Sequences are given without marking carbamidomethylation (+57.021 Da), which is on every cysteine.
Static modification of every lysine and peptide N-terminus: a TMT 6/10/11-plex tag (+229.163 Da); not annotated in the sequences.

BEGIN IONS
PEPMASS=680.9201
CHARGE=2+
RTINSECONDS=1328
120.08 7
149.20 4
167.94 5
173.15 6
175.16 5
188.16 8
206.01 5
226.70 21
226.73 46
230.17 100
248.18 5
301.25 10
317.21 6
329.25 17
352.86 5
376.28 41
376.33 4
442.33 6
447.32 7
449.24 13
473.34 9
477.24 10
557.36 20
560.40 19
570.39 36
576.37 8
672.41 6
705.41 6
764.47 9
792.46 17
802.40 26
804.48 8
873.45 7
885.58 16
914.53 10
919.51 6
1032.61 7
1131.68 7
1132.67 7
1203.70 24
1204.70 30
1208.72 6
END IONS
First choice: VIDVEEAK (99%)
Calculated mass: 1359.8015 Da
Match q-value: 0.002
Precursor neutral mass: 1359.826 Da
What each peak is: whole tag 230.17 | a1 301.25 | b1 329.25 | y1 376.28 | b2 442.33 | y2 447.32 | b3 557.36 | y3 576.37 | parent-NH3^2 672.41 | y4 705.41 | y5 804.48 | b6 914.53 | y6 919.51 | y7 1032.61

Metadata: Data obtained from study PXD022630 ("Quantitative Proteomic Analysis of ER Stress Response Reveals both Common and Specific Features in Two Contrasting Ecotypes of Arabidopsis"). Species: Arabidopsis thaliana. Recorded for this sample: material: whole seedlings. Enzyme used for proteolysis: trypsin. The spectra come from Q Exactive, and fragmentation was by HCD.